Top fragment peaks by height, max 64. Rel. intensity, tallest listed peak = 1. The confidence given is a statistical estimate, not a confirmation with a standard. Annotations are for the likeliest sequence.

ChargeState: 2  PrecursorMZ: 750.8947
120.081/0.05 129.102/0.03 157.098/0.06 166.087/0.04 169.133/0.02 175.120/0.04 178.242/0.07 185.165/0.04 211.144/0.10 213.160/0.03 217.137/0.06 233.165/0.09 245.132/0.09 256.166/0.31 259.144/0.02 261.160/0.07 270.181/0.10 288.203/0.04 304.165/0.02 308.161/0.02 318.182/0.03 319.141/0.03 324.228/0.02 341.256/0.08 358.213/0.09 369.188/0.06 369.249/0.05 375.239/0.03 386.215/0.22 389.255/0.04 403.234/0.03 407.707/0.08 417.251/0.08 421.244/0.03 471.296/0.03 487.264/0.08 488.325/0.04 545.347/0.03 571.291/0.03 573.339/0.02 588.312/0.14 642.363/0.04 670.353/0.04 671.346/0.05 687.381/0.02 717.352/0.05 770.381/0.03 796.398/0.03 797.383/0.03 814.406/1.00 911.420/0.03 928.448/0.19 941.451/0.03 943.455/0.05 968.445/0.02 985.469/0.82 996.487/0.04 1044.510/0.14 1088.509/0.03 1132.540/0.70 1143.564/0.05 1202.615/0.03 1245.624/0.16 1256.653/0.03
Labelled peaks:
ion	m/z
y1	175.12
y4	386.22
y5	487.26
y6	588.31
y7	717.35
y8	814.41
y8++	407.71
y9	928.45
y10	985.47
y11	1132.54
y12	1245.62
b2	157.10
b3	256.17
b4	369.25
b6	573.34
b7	687.38
y4-NH3	369.19
y8-H2O	796.40
y8-NH3	797.38
y9-NH3	911.42
y10-NH3	968.45
b7-NH3	670.35
a2	129.10
a4	341.26
a6	545.35
VL-CO internal	185.17
VL internal	213.16
LF-CO internal	233.17
LF internal	261.16
GVL internal	270.18
LFG internal	318.18
FGN internal	319.14
GVLF internal	417.25
imm F	120.08
Peptide matches:
- VGVLFGNPETTPGGR [near certain, 99%]
Modifications: none
Elemental formula: C66H105N19O21
Intensity explained: 78%
Cleavages seen: 11 of 14
Precursor neutral mass: 1499.775 Da
Stretches of unproven order: V1-G2, P12-G14
Apparently also in the isolation window: LMLVTGNTPGNDLR [z=2] - b2 245.13, y2 288.20, b3 358.21, y6 671.35, y9 943.46, y10 1044.51, y12 1256.65

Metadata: Sample origin: Moorella thermoacetica ATCC 39073. Protease: trypsin. MS/MS on Orbitrap Fusion Lumos, fragmentation by HCD.